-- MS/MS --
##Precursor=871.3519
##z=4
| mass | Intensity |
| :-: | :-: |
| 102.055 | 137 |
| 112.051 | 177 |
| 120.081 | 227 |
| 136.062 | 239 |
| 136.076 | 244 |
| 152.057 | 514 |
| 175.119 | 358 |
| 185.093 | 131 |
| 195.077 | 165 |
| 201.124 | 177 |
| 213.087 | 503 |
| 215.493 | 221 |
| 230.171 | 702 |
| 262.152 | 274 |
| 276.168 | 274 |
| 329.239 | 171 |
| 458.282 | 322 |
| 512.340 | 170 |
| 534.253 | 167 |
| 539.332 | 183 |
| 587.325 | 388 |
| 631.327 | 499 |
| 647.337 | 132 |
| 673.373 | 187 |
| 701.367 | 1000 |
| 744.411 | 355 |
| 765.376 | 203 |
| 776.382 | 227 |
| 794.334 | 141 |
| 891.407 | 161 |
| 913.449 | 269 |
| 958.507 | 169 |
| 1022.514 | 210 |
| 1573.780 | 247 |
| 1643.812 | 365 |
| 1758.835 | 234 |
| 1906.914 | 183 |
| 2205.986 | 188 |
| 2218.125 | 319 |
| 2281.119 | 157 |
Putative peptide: [+229.1629]-VEENPDADS[+79.9663]DFDAK[+229.1629]S[+79.9663]S[+79.9663]ADDEIEETR, probability 0.80
Observed mass: 3481.378 Da
Assigned peaks:
701.367,b4
230.171,whole tag
587.325,b3
175.119,y1
458.282,b2
276.168,y2
913.449,b6
120.081,imm(F)
776.382,y6
673.373,a4
329.239,b1
534.253,y4
891.407,y7
102.055,imm(E)
647.337,y5

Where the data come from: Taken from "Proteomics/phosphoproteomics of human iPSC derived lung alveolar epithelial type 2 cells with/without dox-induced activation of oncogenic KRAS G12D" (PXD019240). Sampled organism(s): Homo sapiens. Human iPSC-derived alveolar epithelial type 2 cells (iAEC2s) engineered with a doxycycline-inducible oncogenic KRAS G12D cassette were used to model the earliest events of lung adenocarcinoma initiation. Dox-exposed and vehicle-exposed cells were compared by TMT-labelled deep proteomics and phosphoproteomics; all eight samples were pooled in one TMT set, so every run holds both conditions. Experimental condition: strain: iPSC line with NKX2-1 GFP and SFTPC tdTomato reporters; material: iPSC-derived alveolar epithelial type 2 cells; genotype: doxycycline-inducible KRAS G12D in AAVS1; extract: phosphopeptide enrichment; tmt mix: doxycycline vs vehicle. The proteins had been digested by trypsin. MS used: Q Exactive HF-X. Charge deconvolution was applied to those fragments whose charge was readable.